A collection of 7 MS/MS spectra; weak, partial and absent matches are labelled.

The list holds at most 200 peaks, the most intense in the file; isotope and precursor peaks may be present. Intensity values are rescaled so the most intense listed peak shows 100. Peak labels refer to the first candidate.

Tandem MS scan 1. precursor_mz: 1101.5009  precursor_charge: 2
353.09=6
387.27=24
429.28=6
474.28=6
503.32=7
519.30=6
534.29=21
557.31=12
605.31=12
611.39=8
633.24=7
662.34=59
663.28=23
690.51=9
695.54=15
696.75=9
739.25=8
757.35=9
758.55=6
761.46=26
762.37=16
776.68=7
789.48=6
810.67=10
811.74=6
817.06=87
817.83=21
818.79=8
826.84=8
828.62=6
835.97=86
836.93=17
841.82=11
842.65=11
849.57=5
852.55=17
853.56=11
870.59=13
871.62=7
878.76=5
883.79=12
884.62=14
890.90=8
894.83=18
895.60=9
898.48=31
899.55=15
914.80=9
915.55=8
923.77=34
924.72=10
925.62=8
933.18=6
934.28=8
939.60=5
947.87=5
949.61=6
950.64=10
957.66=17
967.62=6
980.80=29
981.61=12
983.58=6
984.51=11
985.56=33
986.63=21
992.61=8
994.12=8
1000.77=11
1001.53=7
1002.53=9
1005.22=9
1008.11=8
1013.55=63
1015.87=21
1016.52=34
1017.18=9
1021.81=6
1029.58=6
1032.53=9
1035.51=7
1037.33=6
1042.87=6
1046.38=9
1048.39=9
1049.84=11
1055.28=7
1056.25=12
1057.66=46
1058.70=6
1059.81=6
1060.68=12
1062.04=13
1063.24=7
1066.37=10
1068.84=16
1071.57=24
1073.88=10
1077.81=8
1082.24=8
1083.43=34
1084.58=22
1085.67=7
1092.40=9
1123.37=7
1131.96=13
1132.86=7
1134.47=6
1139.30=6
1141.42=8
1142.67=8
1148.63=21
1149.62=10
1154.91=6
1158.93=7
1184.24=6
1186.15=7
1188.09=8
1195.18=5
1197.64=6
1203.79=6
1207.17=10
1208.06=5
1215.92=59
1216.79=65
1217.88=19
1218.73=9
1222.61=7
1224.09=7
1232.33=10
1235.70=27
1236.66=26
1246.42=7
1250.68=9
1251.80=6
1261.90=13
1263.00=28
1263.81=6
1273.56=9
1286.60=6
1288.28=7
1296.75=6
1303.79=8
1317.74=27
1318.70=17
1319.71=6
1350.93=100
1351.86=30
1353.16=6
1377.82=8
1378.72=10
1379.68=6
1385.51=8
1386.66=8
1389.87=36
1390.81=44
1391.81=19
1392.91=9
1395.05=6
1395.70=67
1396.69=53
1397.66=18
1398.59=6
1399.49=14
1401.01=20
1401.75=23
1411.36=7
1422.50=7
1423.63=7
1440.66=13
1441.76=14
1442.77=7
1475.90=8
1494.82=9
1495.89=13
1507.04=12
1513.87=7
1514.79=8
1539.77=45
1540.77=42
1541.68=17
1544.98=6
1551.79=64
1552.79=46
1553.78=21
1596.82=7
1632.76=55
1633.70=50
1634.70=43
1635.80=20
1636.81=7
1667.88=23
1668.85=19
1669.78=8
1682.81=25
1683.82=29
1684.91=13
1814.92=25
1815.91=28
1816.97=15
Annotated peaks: 387.27 = y3 | 534.29 = y4 | 605.31 = y5 | 662.34 = y6 | 761.46 = y7 | 898.48 = y8 | 985.56 = y9 | 1148.63 = y10 | 1235.70 = y11 | 1395.70 = y12 | 1494.82 = y13 | 1551.79 = y14 | 1682.81 = y15 | 923.77 = y16(2+) | 519.30 = b5 | 1440.66 = b13 | 1539.77 = b14 | 1596.82 = b15 | 1667.88 = b16 | 1814.92 = b17 | 967.62 = y9-18 | 789.48 = b8-17 | 949.61 = b9-17 | 1035.51 = b10-18 | 1286.60 = b12-17 | 1423.63 = b13-17 | 663.28 = y6 iso1 | 762.37 = y7 iso1 | 899.55 = y8 iso1 | 986.63 = y9 iso1 | 1149.62 = y10 iso1 | 1236.66 = y11 iso1 | 1396.69 = y12 iso1 | 1441.76 = b13 iso1 | 1540.77 = b14 iso1 | 1552.79 = y14 iso1 | 1668.85 = b16 iso1 | 1683.82 = y15 iso1 | 1815.91 = b17 iso1
Candidates, best first:
  AVANYMGVC[Carbamidomethyl]SYSHVGAFPDR as its M+1 isotope	0.99
Cleavages seen: 14 of 19
Source protein: Peptidase M11 gametolysin domain-containing protein (CHLRE_03g170850v5, A0A2K3DX32)
Position in protein: 282-301
Observed mass: 2200.987 Da (M+1 peak)
Stretches of unproven order: A1-N4, P18-R20

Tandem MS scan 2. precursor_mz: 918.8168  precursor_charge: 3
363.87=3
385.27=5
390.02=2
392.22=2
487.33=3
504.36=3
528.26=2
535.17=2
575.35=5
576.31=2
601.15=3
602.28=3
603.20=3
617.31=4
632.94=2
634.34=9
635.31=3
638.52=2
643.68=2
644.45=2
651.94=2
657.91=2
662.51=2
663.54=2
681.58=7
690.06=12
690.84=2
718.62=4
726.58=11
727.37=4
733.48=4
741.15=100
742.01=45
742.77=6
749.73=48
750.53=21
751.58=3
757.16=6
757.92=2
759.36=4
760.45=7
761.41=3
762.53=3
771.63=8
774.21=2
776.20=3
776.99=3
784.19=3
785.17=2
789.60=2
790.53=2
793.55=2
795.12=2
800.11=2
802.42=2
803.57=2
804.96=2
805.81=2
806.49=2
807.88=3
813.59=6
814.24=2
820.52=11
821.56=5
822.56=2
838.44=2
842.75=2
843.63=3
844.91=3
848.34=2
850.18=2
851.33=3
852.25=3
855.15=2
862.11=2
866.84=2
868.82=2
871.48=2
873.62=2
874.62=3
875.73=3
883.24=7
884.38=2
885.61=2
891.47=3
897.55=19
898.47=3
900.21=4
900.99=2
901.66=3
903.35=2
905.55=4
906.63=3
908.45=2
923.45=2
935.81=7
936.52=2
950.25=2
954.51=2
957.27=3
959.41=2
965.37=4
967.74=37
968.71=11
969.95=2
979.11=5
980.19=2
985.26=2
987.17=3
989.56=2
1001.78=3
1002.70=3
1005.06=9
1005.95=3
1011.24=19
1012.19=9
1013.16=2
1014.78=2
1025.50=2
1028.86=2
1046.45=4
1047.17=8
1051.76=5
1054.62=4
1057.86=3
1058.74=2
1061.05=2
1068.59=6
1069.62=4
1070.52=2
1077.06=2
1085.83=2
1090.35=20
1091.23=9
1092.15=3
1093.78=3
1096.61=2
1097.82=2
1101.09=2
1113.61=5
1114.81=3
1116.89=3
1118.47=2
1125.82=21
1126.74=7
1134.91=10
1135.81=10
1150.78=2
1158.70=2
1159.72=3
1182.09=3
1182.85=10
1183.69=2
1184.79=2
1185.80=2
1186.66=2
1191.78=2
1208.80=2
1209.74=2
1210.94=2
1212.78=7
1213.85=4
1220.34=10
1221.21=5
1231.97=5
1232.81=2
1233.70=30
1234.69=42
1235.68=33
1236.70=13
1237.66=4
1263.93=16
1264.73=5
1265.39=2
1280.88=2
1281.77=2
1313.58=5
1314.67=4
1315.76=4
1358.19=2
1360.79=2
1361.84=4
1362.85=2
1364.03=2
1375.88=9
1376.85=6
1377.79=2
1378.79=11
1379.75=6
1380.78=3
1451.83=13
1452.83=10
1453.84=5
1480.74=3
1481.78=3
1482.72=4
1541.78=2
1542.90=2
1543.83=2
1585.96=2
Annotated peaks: 634.34 = y5 | 749.73 = y6 | 905.55 = y8 | 1068.59 = y9 | 1281.77 = y11 | 1378.79 = y12 | 690.06 = y12(2+) | 1541.78 = y13 | 967.74 = y17(2+) | 1011.24 = y18(2+) | 1090.35 = y20(2+) | 1125.82 = y21(2+) | 1263.93 = y23(2+) | 504.36 = b4 | 733.48 = b7 | 820.52 = b8 | 1212.78 = b12 | 1375.88 = b13 | 1182.85 = b22(2+) | 635.31 = y5 iso1 | 750.53 = y6 iso1 | 821.56 = b8 iso1 | 906.63 = y8 iso1 | 1069.62 = y9 iso1 | 1213.85 = b12 iso1 | 1376.85 = b13 iso1 | 1379.75 = y12 iso1 | 1542.90 = y13 iso1
Candidates, best first:
  KVYLASASPPVVYPNVYGVDM[Oxidation]PSRK as its M+1 isotope	0.95
Cleavages seen: 13 of 24
Source protein: amidophosphoribosyltransferase (CHLRE_05g234638v5, A0A2K3DSL4)
Position in protein: 479-503
Observed mass: 2753.429 Da (M+1 peak)
Stretches of unproven order: K1-V2, Y3-L4, S6-A7, P9-V12, N15-V16, G18-V19, M21-P22, S23-K25

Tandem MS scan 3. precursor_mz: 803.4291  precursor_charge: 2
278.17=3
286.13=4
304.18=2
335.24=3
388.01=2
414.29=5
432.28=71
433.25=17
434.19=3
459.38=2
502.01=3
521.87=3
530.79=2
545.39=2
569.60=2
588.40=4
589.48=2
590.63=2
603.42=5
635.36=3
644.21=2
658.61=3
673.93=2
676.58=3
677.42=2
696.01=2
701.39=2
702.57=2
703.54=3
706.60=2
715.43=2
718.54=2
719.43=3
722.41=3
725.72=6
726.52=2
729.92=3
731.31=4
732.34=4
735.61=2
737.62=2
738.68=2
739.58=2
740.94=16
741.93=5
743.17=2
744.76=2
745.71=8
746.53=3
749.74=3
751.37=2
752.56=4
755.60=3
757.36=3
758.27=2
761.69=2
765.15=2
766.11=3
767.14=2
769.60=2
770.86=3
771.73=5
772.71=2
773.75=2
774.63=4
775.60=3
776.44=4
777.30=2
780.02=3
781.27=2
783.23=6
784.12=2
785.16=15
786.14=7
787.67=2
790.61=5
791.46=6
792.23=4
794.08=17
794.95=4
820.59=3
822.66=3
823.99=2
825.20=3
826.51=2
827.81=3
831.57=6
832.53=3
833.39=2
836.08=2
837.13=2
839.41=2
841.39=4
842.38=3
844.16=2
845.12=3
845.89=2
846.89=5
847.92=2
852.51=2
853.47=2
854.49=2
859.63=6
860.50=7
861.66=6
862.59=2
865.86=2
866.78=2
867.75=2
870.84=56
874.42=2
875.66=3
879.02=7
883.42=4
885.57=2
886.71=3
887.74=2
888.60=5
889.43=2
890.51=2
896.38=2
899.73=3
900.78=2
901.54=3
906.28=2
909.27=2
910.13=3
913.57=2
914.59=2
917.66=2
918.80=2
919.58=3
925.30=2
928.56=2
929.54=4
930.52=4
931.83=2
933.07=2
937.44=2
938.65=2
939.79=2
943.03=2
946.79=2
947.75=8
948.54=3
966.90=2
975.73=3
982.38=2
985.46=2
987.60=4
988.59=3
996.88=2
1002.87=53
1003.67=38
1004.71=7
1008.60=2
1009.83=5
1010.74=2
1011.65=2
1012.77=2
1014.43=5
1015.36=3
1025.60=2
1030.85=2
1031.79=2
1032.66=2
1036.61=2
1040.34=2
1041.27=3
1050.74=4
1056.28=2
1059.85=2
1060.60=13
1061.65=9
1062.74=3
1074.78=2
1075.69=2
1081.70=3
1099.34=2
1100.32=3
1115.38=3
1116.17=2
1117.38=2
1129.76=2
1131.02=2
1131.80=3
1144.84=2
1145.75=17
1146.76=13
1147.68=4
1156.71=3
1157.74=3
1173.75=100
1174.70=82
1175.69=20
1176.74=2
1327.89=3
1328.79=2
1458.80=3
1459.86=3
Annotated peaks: 278.17 = y2 | 335.24 = y3 | 432.28 = y4 | 545.39 = y5 | 658.61 = y6 | 745.71 = y7 | 1002.87 = y10 | 603.42 = b5 | 860.50 = b8 | 1060.60 = b10 | 1173.75 = b11 | 1327.89 = b13 | 1458.80 = b14 | 929.54 = b9-18 | 1156.71 = b11-17 | 1145.75 = a11 | 794.08 = parent-18(2+) | 433.25 = y4 iso1 | 746.53 = y7 iso1 | 1061.65 = b10 iso1 | 1174.70 = b11 iso1 | 1328.79 = b13 iso1 | 1459.86 = b14 iso1
Candidates, best first:
  RFGLEGAESLIPGMK as its M+1 isotope	0.99
Cleavages seen: 8 of 14
Source protein: 2-oxoglutarate dehydrogenase, mitochondrial (CHLRE_12g537200v5, A0A2K3D581)
Position in protein: 271-285
Observed mass: 1604.844 Da (M+1 peak)
Stretches of unproven order: R1-E5, G6-E8

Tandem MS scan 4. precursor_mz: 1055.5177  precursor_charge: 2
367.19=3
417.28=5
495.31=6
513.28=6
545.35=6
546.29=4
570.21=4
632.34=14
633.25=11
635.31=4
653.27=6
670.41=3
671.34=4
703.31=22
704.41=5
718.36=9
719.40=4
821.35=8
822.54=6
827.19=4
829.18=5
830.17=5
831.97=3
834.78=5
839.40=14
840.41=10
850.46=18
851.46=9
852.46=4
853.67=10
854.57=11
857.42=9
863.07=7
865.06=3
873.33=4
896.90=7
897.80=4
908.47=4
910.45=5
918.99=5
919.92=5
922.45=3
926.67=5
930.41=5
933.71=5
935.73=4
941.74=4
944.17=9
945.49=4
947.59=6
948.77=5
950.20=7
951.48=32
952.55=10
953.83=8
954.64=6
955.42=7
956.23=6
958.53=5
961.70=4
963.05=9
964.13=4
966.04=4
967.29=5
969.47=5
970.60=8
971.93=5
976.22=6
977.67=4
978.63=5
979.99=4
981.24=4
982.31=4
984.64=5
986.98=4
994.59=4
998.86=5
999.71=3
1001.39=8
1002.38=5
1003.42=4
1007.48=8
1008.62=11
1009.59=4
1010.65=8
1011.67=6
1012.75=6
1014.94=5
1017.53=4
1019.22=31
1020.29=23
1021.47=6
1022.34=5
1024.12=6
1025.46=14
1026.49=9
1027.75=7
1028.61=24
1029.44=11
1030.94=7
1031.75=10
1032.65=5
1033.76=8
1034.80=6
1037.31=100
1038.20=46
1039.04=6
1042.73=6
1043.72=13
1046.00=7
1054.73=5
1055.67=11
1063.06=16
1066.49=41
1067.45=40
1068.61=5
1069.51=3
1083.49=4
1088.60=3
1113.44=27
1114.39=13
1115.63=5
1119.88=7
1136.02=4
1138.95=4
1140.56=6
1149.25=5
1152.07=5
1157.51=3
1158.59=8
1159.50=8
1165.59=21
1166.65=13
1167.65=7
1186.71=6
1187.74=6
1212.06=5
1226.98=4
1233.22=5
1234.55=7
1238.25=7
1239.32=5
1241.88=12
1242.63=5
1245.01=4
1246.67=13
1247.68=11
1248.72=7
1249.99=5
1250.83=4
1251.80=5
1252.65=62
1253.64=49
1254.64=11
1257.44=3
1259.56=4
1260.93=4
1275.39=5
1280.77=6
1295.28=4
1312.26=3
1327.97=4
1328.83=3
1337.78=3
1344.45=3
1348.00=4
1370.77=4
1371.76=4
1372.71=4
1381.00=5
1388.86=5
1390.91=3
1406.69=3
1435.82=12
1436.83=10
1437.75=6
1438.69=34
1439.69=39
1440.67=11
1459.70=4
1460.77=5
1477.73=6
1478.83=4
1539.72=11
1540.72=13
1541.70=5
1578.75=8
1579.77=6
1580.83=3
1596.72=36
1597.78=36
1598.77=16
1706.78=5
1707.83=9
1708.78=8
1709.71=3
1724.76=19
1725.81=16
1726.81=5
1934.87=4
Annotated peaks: 417.28 = y3 | 545.35 = y4 | 632.34 = y5 | 703.31 = y6 | 850.46 = y7 | 951.48 = y8 | 1066.49 = y9 | 1165.59 = y10 | 1252.65 = y11 | 1438.69 = y12 | 1539.72 = y13 | 1596.72 = y14 | 1724.76 = y15 | 963.05 = y17(2+) | 513.28 = b5 | 570.21 = b6 | 671.34 = b7 | 857.42 = b8 | 1158.59 = b11 | 1259.56 = b12 | 1406.69 = b13 | 1477.73 = b14 | 1934.87 = b18 | 1578.75 = y14-18 | 1706.78 = y15-18 | 1707.83 = y15-17 | 367.19 = b4-18 | 495.31 = b5-18 | 653.27 = b7-18 | 839.40 = b8-18 | 1025.46 = b10-18 | 1140.56 = b11-18 | 1459.70 = b14-18 | 1460.77 = b14-17 | 704.41 = y6 iso1 | 851.46 = y7 iso1 | 952.55 = y8 iso1 | 1166.65 = y10 iso1 | 1253.64 = y11 iso1 | 1478.83 = b14 iso1 | 1597.78 = y14 iso1 | 1708.78 = y15-17 iso1 | 1725.81 = y15 iso1
Candidates, best first:
  SPSIQGTWSVDTFASQLER as its M+1 isotope	0.99
Cleavages seen: 15 of 18
Observed mass: 2109.021 Da (M+1 peak)
Stretches of unproven order: S1-P2, S3-I4, L17-E18

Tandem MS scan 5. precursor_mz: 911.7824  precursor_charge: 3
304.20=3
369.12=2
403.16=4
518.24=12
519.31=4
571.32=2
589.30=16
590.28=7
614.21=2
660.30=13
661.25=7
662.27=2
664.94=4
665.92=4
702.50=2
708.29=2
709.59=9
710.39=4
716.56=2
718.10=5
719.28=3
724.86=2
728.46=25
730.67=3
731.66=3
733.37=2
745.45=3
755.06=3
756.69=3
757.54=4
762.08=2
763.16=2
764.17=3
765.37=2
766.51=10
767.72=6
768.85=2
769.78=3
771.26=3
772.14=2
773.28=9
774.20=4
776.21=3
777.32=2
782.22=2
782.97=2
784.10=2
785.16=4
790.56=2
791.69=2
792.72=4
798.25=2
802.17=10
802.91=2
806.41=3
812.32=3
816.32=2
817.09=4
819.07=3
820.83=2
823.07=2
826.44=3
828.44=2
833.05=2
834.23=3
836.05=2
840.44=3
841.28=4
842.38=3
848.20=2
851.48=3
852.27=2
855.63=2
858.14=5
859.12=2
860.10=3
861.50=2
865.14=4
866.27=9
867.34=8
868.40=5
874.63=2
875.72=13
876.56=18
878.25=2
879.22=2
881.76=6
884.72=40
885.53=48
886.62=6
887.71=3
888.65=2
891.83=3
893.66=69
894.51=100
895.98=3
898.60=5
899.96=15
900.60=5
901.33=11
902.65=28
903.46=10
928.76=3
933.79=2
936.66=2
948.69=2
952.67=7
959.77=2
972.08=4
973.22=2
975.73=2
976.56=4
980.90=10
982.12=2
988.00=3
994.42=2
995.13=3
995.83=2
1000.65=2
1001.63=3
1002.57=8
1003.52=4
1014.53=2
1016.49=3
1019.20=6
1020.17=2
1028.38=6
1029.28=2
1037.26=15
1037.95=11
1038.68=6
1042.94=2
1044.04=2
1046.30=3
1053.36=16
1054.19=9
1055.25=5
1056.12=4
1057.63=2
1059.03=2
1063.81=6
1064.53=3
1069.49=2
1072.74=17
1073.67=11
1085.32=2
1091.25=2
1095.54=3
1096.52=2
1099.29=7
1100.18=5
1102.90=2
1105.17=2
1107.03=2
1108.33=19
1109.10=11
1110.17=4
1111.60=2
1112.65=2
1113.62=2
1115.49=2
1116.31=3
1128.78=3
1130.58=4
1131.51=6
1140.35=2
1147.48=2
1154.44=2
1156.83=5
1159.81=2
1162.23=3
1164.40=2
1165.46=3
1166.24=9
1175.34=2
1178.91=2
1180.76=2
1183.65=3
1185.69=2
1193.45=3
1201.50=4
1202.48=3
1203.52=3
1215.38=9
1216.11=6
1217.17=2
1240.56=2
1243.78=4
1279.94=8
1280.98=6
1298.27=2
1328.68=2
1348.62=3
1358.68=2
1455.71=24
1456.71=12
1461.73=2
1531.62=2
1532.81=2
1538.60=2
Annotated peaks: 403.16 = y3 | 518.24 = y4 | 589.30 = y5 | 660.30 = y6 | 773.28 = y7 | 901.33 = y8 | 1002.57 = y9 | 1531.62 = b15 | 766.51 = b15(2+) | 802.17 = b16(2+) | 866.27 = b17(2+) | 980.90 = b19(2+) | 1037.26 = b20(2+) | 1072.74 = b21(2+) | 1108.33 = b22(2+) | 1215.38 = y23(2+) or b24(2+) | 519.31 = y4 iso1 | 590.28 = y5 iso1 | 661.25 = y6 iso1 | 774.20 = y7 iso1 | 1003.52 = y9 iso1 | 1532.81 = b15 iso1
Candidates, best first:
  TSDAADRELSTAELAAQTQLAADVER as its M+1 isotope	0.95
Cleavages seen: 9 of 25
Source protein: Uncharacterized protein (CHLRE_03g148300v5, A0A2K3DVI2)
Position in protein: 701-726
Observed mass: 2732.325 Da (M+1 peak)
Stretches of unproven order: T1-A15, V24-R26

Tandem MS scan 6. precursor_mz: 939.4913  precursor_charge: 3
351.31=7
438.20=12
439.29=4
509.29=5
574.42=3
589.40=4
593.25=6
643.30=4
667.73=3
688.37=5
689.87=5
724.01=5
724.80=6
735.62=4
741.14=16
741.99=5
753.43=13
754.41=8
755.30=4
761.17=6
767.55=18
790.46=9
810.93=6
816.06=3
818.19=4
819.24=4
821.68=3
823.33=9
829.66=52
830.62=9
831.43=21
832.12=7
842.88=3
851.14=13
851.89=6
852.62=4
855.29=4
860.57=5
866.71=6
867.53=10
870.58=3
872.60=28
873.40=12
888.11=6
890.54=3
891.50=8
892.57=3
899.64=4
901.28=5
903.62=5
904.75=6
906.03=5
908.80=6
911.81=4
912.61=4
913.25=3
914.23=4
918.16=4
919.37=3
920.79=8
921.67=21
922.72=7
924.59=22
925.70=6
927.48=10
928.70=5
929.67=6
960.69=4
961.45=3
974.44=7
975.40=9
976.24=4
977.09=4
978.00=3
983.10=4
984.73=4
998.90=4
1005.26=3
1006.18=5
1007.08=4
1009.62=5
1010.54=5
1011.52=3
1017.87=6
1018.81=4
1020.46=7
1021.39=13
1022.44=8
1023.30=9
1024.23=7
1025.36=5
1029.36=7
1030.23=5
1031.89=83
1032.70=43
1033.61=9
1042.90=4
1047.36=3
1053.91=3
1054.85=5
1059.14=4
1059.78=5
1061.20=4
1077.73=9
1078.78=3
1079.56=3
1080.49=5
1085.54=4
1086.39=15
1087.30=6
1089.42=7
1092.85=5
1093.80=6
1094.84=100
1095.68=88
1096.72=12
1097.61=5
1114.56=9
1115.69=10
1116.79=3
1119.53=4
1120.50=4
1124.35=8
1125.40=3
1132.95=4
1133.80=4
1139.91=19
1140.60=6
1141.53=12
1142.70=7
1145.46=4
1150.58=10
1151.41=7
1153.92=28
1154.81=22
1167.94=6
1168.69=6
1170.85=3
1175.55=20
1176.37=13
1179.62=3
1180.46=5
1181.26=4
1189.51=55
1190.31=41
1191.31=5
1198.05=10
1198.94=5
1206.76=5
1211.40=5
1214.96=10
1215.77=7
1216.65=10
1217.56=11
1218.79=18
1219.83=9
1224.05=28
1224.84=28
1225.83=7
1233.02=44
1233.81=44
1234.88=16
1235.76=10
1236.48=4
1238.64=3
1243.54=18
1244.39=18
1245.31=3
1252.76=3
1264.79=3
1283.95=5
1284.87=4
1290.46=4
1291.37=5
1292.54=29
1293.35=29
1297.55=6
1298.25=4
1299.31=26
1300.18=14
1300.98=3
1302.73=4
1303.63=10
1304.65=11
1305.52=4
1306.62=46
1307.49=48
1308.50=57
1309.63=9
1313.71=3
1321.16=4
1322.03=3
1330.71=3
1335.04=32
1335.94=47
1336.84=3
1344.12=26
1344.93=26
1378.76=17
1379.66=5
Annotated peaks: 438.20 = y4 | 509.29 = y5 | 753.43 = y7 | 1238.64 = y13 | 1086.39 = y21(2+) | 1150.58 = y22(2+) | 1243.54 = y24(2+) | 829.66 = y24(3+) | 1308.50 = y25(2+) | 872.60 = y25(3+) | 1114.56 = b10 | 741.14 = b13(2+) | 1031.89 = b20(2+) | 1189.51 = b23(2+) | 1233.02 = b24(2+) | 1306.62 = b25(2+) | 1335.04 = b26(2+) | 439.29 = y4 iso1 | 754.41 = y7 iso1
Candidates, best first:
  TVEGEEISLRPLRPGGNAAN[Deamidated]PFASFGK as its M+1 isotope	0.45
  TVEGEEISLRPLRPGGN[Deamidated]AANPFASFGK as its M+1 isotope	0.45
Source protein: MI domain-containing protein (CHLRE_12g529950v5, A0A2K3D4R1)
Position in protein: 2-28
Observed mass: 2815.452 Da (M+1 peak)

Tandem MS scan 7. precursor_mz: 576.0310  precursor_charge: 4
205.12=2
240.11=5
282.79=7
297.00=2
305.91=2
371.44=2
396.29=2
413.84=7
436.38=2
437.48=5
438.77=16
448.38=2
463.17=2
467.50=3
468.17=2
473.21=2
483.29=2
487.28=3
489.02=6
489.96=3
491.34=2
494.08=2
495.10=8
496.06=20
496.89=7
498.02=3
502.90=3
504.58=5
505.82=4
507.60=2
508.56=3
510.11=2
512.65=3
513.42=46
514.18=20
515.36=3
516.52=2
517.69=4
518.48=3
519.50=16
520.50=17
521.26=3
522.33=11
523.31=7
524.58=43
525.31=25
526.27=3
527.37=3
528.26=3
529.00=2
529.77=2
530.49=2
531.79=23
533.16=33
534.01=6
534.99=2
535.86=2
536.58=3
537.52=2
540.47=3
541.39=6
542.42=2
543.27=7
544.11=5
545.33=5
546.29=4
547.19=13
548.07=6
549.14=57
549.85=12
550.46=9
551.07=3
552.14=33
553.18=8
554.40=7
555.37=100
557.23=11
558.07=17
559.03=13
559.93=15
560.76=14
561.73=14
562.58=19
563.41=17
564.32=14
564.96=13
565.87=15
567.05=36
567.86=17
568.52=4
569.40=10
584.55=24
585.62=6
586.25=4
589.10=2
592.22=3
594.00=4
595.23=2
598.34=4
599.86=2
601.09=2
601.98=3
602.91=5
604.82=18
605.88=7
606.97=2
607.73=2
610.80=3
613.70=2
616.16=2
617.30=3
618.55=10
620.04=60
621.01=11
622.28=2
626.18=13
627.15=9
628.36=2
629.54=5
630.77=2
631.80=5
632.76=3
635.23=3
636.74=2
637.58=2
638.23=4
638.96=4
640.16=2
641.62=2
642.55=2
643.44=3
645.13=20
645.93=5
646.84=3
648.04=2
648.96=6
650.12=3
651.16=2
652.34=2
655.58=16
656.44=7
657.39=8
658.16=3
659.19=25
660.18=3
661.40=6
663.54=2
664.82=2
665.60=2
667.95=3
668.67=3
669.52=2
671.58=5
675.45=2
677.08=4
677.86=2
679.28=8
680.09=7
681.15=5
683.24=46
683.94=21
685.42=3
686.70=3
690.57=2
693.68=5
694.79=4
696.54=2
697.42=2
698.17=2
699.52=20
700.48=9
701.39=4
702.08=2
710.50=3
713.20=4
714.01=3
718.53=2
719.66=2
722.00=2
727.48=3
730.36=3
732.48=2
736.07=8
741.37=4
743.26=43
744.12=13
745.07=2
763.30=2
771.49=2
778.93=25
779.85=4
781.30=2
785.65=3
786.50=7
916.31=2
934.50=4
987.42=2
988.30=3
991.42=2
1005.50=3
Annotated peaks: 513.42 = y10(2+) | 549.14 = y11(2+) | 584.55 = y12(2+) | 620.04 = y13(2+) | 655.58 = y14(2+) | 473.21 = b5 | 438.77 = b9(2+) | 531.79 = b11(2+) | 567.05 = b12(2+)
Candidates, best first:
  AKSGEDSSNDAAAAPPAEKADAVK as its M+1 isotope	0.70
  anything else	0.30
Observed mass: 2300.095 Da (M+1 peak)

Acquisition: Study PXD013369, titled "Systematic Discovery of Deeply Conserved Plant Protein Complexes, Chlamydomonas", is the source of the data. Biological source: Chlamydomonas reinhardtii. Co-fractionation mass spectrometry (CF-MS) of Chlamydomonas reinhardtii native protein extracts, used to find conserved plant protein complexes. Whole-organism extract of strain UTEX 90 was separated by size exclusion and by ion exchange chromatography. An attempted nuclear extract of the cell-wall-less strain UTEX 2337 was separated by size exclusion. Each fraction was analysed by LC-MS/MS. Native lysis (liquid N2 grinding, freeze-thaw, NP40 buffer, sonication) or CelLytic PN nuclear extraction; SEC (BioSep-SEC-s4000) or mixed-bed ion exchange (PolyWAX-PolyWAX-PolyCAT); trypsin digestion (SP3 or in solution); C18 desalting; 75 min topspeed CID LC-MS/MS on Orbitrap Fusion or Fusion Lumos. The digestion used trypsin. Low-resolution MS/MS; allow 0.5 m/z on fragment masses.